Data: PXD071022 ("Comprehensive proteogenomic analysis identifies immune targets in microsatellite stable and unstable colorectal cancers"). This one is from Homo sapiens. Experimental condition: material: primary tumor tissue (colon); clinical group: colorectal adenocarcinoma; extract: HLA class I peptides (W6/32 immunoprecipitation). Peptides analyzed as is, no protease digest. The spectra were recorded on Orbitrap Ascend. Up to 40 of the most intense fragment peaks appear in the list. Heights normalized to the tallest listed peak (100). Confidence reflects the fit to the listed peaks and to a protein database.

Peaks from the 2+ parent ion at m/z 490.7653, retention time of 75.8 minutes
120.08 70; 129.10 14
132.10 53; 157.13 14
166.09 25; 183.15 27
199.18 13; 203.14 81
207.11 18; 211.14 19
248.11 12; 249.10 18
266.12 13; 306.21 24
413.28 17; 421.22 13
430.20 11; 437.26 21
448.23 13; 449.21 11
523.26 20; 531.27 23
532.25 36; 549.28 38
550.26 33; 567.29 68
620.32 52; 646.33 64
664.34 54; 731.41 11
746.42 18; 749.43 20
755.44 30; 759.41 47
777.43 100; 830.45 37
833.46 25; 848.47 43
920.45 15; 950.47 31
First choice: FSNAGILKM
Est. probability: 90%
Lower-ranked matches: none
PTMs: none | Theoretical neutral mass: 979.5161 Da | Matched intensity: 10% | Bonds covered: 2 of 8 | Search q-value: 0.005 | Source protein: Intraflagellar transport protein 88 homolog (IFT88, Q13099) | Residues: 229-237 | Measured neutral mass: 979.516 Da
What each peak is: immonium F 120.08 | y8 833.46 | a2 207.11 | y7 746.42
Another precursor seems to contribute: QHSITPLAL/2 at m/z 490.28, with y1 132.10 | y2 203.14 | b2 266.12 | y4 413.28 | b5 567.29 | b6 664.34 | b7 777.43 | b8 848.47